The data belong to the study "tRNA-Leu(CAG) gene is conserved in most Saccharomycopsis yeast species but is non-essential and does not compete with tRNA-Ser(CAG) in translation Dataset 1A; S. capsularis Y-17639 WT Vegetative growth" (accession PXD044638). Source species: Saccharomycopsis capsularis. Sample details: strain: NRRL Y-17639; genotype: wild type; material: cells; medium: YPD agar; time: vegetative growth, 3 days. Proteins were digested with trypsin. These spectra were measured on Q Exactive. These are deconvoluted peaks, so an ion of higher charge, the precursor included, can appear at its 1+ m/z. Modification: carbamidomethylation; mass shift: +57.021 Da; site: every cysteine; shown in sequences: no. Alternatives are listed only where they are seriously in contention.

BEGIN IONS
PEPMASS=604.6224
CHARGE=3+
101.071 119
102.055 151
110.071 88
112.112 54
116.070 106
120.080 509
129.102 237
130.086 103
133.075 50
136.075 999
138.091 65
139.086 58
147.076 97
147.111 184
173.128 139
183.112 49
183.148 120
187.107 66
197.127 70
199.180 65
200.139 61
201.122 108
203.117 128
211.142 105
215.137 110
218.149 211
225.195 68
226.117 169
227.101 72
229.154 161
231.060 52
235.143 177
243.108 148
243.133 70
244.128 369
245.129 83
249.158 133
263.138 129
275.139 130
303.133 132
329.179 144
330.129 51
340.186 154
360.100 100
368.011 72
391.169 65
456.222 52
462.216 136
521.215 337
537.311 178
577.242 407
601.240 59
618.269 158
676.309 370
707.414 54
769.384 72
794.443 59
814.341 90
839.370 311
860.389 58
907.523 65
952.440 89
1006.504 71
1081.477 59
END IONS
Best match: FMQNPLEIYVDDEAK [99%]
Formula: C81H122N18O27S
Error: +0.3 ppm
Share of listed intensity explained: 64%
Protein match: RNA helicase (DASC09_051040, A0AAV5QSS6)
Observed mass: 1810.845 Da
Residues the ladder does not order: F1-N4, L6-E7, D12-E13
Ions assigned: 101.071 = imm(Q), 102.055 = imm(E), 120.080 = imm(F), 129.102 = y1-H2O, 130.086 = y1-NH3, 136.075 = imm(Y), 147.111 = y1, 183.148 = internal PL-CO, 200.139 = y2-H2O, 201.122 = y2-NH3, 211.142 = internal PL, 215.137 = internal LE-CO, 218.149 = y2, 231.060 = internal DD, 235.143 = internal YV-CO, 243.108 = internal QN, 243.133 = internal LE, 263.138 = internal YV, 329.179 = y3-H2O, 330.129 = internal VDD, 340.186 = internal PLE, 360.100 = internal DDE, 462.216 = y4, 521.215 = b4, 577.242 = y5, 601.240 = b5-NH3, 618.269 = b5, 676.309 = y6, 839.370 = y7, 860.389 = b7